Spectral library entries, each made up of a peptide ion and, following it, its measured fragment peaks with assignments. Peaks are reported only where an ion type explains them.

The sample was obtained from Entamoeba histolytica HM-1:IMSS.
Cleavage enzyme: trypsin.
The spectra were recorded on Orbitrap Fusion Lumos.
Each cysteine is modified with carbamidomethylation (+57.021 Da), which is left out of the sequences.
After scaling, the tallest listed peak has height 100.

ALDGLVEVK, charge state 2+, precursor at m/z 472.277
872.511:3% y8
759.423:55% y7
741.418:5% y7-H2O
644.397:20% y6
587.376:3% y5
474.292:10% y4
399.225:5% internal LDGL
385.207:9% internal DGLV
375.224:9% y3
357.214:7% y3-H2O
300.156:5% b3
286.140:17% internal LDG
246.181:20% y2
229.118:11% internal LD
213.160:3% internal LV
201.124:7% internal LD-CO
185.165:4% internal LV-CO
185.128:24% b2
157.133:100% a2
147.113:27% y1
130.086:15% y1-NH3
129.102:23% y1-H2O
102.055:6% imm(E)
Reliability: 0.99

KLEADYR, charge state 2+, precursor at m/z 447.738
766.371:64% y6
653.287:57% y5
635.278:5% y5-H2O
557.292:9% b5
524.246:11% y4
453.209:3% y3
439.224:7% p-NH3^2+
338.182:100% y2
321.156:6% y2-NH3
242.187:4% b2
225.160:4% b2-NH3
224.176:3% b2-H2O
175.119:13% y1
158.093:4% y1-NH3
136.076:6% imm(Y)
101.107:10% a1
Reliability: 0.99

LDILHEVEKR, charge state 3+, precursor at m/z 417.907
910.505:17% y7
797.426:55% y6
660.366:49% y5
642.356:5% y5-H2O
569.814:60% y9^2+
531.325:25% y4
512.299:18% y8^2+
495.220:8% internal HEVE
479.264:8% internal DILH
455.759:45% y7^2+
432.257:6% y3
399.217:100% y6^2+
358.161:62% internal EVE
303.213:28% y2
229.118:32% b2
201.123:89% a2
175.119:24% y1
Reliability: 0.99

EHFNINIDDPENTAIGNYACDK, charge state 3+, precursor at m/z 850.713
1324.571:14% b11
1226.546:13% y11
1112.504:15% y10
1098.484:36% b9
1081.470:11% b9-H2O isotope
1080.468:11% b9-H2O
1011.457:34% y9
983.466:12% b8
940.418:51% y8
868.432:15% b7
827.334:100% y7
770.316:17% y6
761.835:16% b13-H2O^2+ isotope
761.335:11% b13-H2O^2+
755.345:20% b6
737.333:9% b6-H2O
656.268:14% y5
641.306:20% b5
623.294:10% b5-H2O
528.219:18% b4
510.210:10% b4-H2O
493.207:26% y4
422.170:34% y3
414.176:14% b3
341.145:20% internal PEN
267.108:22% b2
262.140:10% y2
249.098:14% b2-H2O
228.134:14% internal NI
227.103:27% internal PE
216.098:37% internal NT
200.139:13% internal NI-CO
199.108:10% internal PE-CO
198.087:11% internal NT-H2O
Reliability: 0.99

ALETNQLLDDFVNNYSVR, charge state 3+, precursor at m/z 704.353
1342.646:14% b12-NH3
1341.636:9% y11
1229.562:19% y10 isotope
1228.559:18% y10
1113.536:24% b10
998.513:10% b9
851.435:47% y7
752.368:100% y6
735.349:18% y6-NH3
657.318:13% b6
640.292:9% b6-NH3
638.325:37% y5
524.285:17% y4
361.220:20% y3
344.155:9% internal TNQ
342.201:9% internal LLD
185.129:20% b2
175.119:27% y1
157.134:45% a2
Reliability: 0.99